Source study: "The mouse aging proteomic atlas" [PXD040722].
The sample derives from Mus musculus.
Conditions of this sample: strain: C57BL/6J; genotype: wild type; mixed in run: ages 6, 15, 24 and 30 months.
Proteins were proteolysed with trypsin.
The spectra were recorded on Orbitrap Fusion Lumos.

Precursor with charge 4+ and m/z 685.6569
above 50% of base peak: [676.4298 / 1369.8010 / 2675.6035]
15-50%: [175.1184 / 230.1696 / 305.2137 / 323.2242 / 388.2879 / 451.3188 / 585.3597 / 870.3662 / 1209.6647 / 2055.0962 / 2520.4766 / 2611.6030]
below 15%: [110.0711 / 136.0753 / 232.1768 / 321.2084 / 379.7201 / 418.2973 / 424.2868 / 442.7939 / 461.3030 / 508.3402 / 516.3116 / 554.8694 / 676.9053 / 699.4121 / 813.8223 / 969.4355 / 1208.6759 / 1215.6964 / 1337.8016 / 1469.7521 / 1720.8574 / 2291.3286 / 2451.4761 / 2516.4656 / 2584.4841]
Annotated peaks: 451.32 y1+ +K(+304.21) | 676.43 y3+ +PQ | 554.87 y4++ +K(+304.21) | 442.79 b2++ +(+304.21)-FK(+304.21) | 516.31 b3++ +M(+15.99) | 424.29 a1+ | 305.21 tag ion
Interpretation: (+304.21)-FK(+304.21)M(+15.99)PEM(+15.99)NIK(+304.21)PQK(+304.21), probability 0.90
Formula: C99[13C]28H211N21[15N]8O31S2
Theoretical neutral mass: 2738.5969 Da
Mass error: +0.6 ppm
Intensity explained: 21%
Cleavages seen: 5 of 11
From protein: AHNAK nucleoprotein (Ahnak, E9Q616)
Position in protein: 1560-1571
Order not fixed by the main ion series: F1-K2, P4-I8, P10-Q11